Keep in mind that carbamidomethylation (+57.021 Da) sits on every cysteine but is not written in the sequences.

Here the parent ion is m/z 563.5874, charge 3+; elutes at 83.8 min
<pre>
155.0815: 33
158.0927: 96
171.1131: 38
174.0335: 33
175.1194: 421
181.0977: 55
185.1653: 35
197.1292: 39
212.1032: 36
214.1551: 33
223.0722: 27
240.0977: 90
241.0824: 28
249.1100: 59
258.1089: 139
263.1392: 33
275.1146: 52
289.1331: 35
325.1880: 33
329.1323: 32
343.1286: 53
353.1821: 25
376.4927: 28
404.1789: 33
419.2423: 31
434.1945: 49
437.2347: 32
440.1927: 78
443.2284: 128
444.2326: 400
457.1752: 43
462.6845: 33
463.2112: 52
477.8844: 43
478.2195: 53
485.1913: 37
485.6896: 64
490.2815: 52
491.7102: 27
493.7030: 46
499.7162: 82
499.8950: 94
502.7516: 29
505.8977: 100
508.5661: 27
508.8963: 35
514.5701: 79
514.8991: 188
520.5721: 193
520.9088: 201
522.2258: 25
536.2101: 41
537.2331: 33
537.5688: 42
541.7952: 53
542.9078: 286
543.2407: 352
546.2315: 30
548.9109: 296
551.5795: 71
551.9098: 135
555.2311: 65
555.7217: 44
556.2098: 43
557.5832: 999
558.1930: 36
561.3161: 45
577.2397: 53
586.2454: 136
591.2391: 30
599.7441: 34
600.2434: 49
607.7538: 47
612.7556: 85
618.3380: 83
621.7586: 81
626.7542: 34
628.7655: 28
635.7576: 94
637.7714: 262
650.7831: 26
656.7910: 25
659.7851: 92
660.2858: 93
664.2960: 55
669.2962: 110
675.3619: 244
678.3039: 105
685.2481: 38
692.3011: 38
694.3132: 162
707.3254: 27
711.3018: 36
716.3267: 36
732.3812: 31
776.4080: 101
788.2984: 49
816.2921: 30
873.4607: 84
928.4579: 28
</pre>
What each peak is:
- precursor-H2O(3+), 557.5832
- y1, 175.1194
- y7, 675.3619
- y14(3+) 13C, 520.9088
- y14(3+), 520.5721
- b2, 258.1089
- y11(2+), 586.2454
- y8, 776.4080
- y1-NH3, 158.0927
- y12(2+) 13C, 660.2858
- y12(2+), 659.7851
- b2-H2O, 240.0977
- y9, 873.4607
- y6, 618.3380
- y12(3+), 440.1927
- y13(3+) 13C, 478.2195
- y11-H2O(2+), 577.2397
- y4, 490.2815
- a6, 788.2984
- y5, 561.3161
- internal QIFE[+37.9469], 556.2098
- y13(3+), 477.8844
- b5, 685.2481
- y13(2+), 716.3267
- y2-NH3, 289.1331
- y9(2+), 437.2347
- y3, 419.2423
- b6, 816.2921
- y10(2+), 502.7516
- b2-NH3, 241.0824
- y13-H2O(2+), 707.3254
- y12-H2O(2+), 650.7831
- b3-H2O, 353.1821
Top hit: EQIFEMPTGGAAIMR, carrying a calcium ion in place of two protons (+37.947 Da) at an undetermined site (confidence 90%)
Protein match: Photosystem I reaction center subunit II, chloroplastic (psaD, Q39615) | Measured neutral mass: 1687.740 Da

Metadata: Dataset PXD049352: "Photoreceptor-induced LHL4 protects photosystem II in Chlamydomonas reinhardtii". The sample derives from Chlamydomonas reinhardtii. The digesting enzyme was trypsin. The mass spectrometer used for acquisition was Orbitrap Exploris 480.